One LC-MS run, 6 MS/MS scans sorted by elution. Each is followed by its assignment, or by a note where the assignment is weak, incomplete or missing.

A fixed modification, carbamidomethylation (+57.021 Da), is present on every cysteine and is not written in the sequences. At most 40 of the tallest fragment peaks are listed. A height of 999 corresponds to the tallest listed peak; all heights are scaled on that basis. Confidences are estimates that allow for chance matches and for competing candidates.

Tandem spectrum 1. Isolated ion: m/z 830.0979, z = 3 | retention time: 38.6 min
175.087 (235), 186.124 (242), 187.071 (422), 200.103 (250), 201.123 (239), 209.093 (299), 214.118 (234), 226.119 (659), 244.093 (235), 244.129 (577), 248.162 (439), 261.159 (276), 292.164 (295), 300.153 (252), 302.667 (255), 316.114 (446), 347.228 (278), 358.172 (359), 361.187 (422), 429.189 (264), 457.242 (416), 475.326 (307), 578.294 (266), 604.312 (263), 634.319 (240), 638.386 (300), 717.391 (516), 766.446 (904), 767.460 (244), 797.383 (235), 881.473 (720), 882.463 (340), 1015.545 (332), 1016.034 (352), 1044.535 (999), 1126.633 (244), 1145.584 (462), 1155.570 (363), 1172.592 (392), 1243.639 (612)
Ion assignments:
y2 +TK: 248.162
y3 +V: 347.228
y4 +K: 475.326
y5 +Y: 638.386
y7 +GA: 766.446
y8 +D: 881.473
y9 +Y: 1044.535
y10 +Q: 1172.592
y11 +A: 1243.639
y18²⁺: 1016.034
b2 +DK: 244.129
b3 +N: 358.172
b4 +V: 457.242
b5 +F: 604.312
b6 +I: 717.391
b10: 1145.584
y10-NH3: 1155.570
y10-NH3²⁺: 578.294
b2-H2O: 226.119
int. NV-CO: 186.124
int. GE: 187.071
int. AQ: 200.103
int. VT: 201.123
int. NV: 214.118
int. DGA: 244.093
int. FI: 261.159
int. YK: 292.164
int. GEE: 316.114
int. NVF: 361.187
Likeliest peptide: DKNVFILGEEVAQYDGAYKVTK picked at isotope +1, probability 99%
Share of listed intensity explained: 81%
Bond coverage: 15 of 21
From protein: Pyruvate dehydrogenase E1 component subunit beta (EmuJ_000956200, A0A068YHS6)
Organism: Echinococcus multilocularis

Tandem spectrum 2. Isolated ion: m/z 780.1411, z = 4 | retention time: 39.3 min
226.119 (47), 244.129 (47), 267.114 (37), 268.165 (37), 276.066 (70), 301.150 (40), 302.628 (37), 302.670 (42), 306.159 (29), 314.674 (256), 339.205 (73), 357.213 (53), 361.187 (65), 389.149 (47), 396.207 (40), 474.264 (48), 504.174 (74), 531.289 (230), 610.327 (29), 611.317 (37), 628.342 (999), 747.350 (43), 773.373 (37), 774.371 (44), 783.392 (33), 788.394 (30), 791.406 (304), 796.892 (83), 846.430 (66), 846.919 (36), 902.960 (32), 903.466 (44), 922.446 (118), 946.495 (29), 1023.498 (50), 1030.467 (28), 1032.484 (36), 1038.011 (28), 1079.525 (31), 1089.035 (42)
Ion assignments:
y3 +ADR: 361.187
y4 +I: 474.264
y5 +G: 531.289
y6 +P: 628.342
y6²⁺: 314.674
y7 +Y: 791.406
y7²⁺: 396.207
y8 +M: 922.446
y9 +T: 1023.498
b2 +CD: 276.066
b3 +L: 389.149
b4 +D: 504.174
b6 +IR: 773.373
b12²⁺: 747.350
b13²⁺ +V: 796.892
b14²⁺ +V: 846.430
b15²⁺ +L: 902.960
b16²⁺ +S: 946.495
y6-H2O: 610.327
y6-NH3: 611.317
y6-NH3²⁺: 306.159
y7-NH3: 774.371
b19-H2O²⁺: 1038.011
b20-NH3²⁺: 1089.035
int. KD: 244.129
int. PGI: 268.165
int. SNV: 301.150
int. PGIA: 339.205
int. KDL: 357.213
b15²⁺+i: 903.466
Likeliest peptide: CDLDIRKDLYSNVVLSGGSTMYPGIADR picked at isotope +2, probability 99%
Share of listed intensity explained: 90%
Bond coverage: 16 of 27

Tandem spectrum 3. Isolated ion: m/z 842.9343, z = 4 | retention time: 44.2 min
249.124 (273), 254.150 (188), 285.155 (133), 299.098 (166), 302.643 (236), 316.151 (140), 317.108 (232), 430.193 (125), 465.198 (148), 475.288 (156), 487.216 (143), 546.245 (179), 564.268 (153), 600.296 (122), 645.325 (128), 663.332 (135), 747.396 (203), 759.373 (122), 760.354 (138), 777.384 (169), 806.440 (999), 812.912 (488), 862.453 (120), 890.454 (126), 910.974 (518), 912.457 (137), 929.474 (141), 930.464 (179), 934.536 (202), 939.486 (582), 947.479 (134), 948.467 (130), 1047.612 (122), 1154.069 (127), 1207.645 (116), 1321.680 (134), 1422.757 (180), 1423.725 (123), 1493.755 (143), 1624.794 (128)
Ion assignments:
y4: 475.288
y7 +PYA: 806.440
y8 +K: 934.536
y9 +L: 1047.612
y10 +C: 1207.645
y11 +N: 1321.680
y12 +T: 1422.757
y13 +A: 1493.755
y13²⁺: 747.396
y14 +M: 1624.794
y14²⁺: 812.912
y15²⁺ +V: 862.453
y16²⁺ +P: 910.974
y17²⁺ +G: 939.486
y22²⁺: 1154.069
b2 +TF: 249.124
b4 +TD: 465.198
b5 +V: 564.268
b6 +V: 663.332
b7 +N: 777.384
b8 +I: 890.454
b9 +G: 947.479
b6-H2O: 645.325
b7-H2O: 759.373
b7-NH3: 760.354
b9-H2O: 929.474
b9-NH3: 930.464
int. GPV: 254.150
int. NIG: 285.155
int. TDV: 316.151
int. GGSD: 317.108
Likeliest peptide: TFTDVVNIGIGGSDLGPVMATNCLKPYATNLK picked at isotope +2, probability 99%
Share of listed intensity explained: 83%
Bond coverage: 20 of 31
From protein: Glucose-6-phosphate isomerase (PGI, A7LKP5)
Organism: Echinococcus multilocularis

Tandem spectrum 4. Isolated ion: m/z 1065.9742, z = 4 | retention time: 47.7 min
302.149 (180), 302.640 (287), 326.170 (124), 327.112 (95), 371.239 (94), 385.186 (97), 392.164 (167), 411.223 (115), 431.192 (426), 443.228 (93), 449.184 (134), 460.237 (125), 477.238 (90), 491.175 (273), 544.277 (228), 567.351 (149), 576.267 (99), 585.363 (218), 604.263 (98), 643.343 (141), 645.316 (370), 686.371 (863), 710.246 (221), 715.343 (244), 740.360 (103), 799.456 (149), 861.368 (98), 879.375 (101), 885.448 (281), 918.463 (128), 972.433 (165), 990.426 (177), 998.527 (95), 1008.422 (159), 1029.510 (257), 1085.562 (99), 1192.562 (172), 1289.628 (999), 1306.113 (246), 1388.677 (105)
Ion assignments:
y6: 686.371
y7 +I: 799.456
y9 +DD: 1029.510
y10 +Y: 1192.562
y11 +P: 1289.628
y11²⁺: 645.316
y12 +V: 1388.677
b9: 879.375
b10 +E: 1008.422
b9-H2O: 861.368
b10-H2O: 990.426
int. GPF: 302.149
int. DIP: 326.170
int. PFM[Oxidation]: 392.164
int. PALE: 411.223
int. PGFE: 431.192
int. GPFM[Oxidation]: 449.184
int. PYDD: 491.175
int. PGFEI: 544.277
int. PYDDI: 604.263
int. PGFEIV: 643.343
int. PSCYSD: 710.246
Likeliest peptide: TLAACSSSTEPSCYSDYGPFM[Oxidation]PGFEIVPYDDIPALEEK picked at isotope +1, probability 60% / anything else, probability 40%

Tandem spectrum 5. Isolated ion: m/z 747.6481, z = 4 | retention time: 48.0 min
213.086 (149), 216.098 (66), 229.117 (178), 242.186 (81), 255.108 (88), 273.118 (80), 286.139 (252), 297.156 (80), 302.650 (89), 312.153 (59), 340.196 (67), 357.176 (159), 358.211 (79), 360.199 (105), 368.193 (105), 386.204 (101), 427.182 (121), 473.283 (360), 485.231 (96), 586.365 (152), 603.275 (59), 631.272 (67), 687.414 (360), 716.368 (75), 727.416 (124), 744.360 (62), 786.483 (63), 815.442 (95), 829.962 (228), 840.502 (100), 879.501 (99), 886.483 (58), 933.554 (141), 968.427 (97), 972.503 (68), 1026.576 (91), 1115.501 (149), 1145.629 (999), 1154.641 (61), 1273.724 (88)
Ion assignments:
y3 +NAR: 360.199
y4 +I: 473.283
y5 +I: 586.365
y6 +T: 687.414
y7 +V: 786.483
y8 +F: 933.554
y10 +PD: 1145.629
y11 +K: 1273.724
y16²⁺: 829.962
y17²⁺ +V: 879.501
b2 +DL: 229.117
b3 +G: 286.139
b4 +A: 357.176
b5 +Q: 485.231
b10: 968.427
b11 +F: 1115.501
int. PD: 213.086
int. GAS: 216.098
int. LK: 242.186
int. GGAS: 273.118
int. AQP: 297.156
int. PDV: 312.153
int. PDVD: 427.182
int. PDVDGF: 631.272
Likeliest peptide: DLGAQPDVDGFLVGGASLKPDFVTIINAR picked at isotope +2, probability 99%
Share of listed intensity explained: 76%
Bond coverage: 16 of 28
From protein: Triosephosphate isomerase (EmuJ_000416400, A0A068XX27)
Organism: Echinococcus multilocularis

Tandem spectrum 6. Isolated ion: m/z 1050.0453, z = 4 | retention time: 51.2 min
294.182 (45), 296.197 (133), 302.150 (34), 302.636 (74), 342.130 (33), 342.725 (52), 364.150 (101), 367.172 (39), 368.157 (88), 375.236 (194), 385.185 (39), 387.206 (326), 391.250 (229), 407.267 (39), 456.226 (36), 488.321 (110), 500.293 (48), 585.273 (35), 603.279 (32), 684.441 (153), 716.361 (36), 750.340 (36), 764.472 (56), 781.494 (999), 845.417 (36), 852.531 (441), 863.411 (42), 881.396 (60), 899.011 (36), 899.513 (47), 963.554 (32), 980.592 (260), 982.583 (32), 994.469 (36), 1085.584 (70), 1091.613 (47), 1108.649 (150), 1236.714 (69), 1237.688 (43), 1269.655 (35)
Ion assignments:
y3 +SLR: 375.236
y4 +I: 488.321
y6 +PV: 684.441
y6²⁺: 342.725
y7 +P: 781.494
y7²⁺: 391.250
y8 +A: 852.531
y9 +Q: 980.592
y10 +Q: 1108.649
y11 +Q: 1236.714
b3 +LCL: 387.206
b4 +I: 500.293
b6 +SE: 716.361
b8 +FM: 994.469
y7-NH3: 764.472
y10-NH3: 1091.613
b7-H2O: 845.417
int. PPV: 294.182
int. PFG: 302.150
int. SEF: 364.150
int. QQQ: 385.185
int. PPVI: 407.267
Likeliest peptide: LCLISEFMPFGSLYGLLHPSPQSQQQQQQAPPVISLR picked at isotope +2, probability 85% / anything else, probability 15%
Share of listed intensity explained: 79%
Bond coverage: 12 of 36
From protein: Integrin linked protein kinase (EmuJ_000954100, A0A068YEV4)
Organism: Echinococcus multilocularis

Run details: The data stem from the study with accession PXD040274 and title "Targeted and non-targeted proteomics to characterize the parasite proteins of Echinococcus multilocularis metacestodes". The sample analysed here came from Echinococcus multilocularis. Conditions of this sample: material: metacestode vesicle tissue; method: nanoLC C18, Q Exactive, data-dependent label-free. Proteolysis was carried out with trypsin. Note that fragmentation was by HCD.